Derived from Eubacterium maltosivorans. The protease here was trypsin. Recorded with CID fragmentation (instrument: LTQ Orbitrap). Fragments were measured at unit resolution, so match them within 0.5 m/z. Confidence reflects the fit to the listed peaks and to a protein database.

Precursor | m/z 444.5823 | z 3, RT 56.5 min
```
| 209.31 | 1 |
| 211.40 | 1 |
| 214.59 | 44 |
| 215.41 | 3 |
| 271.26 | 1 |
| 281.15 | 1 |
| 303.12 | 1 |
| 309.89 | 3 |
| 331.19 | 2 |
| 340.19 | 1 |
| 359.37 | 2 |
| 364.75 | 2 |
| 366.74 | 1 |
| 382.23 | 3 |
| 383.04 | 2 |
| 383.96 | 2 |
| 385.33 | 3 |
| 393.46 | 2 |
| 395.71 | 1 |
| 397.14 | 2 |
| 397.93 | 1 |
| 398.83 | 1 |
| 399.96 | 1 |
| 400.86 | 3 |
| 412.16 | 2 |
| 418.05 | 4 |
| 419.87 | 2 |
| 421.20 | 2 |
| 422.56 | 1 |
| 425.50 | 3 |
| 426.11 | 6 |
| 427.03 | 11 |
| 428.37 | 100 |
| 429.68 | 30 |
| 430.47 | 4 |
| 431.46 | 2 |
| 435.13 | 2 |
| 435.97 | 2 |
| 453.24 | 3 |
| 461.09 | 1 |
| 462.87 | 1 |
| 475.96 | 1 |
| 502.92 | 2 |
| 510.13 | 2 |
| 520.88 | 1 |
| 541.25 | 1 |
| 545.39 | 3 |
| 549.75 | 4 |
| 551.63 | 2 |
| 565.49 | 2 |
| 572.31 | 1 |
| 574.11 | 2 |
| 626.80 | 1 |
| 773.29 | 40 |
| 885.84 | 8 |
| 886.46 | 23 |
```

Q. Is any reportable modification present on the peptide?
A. Nope.

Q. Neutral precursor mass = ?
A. 1330.725 Da, i.e. (m/z − 1.00728) × 3.

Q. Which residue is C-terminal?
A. Arginine (R)

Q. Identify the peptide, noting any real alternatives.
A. ELAYKGEIPGVR
Chance of being right: 99%
Also possible: -

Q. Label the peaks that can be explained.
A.
y4 2+ 214.59
y10 2+ 545.39
b7-H2O 773.29
b8-H2O 886.46
y4 or y8 2+ 428.37

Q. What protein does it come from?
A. Small ribosomal subunit protein uS14 (rpsZ, A0A4V1GM17), residues 46 to 57.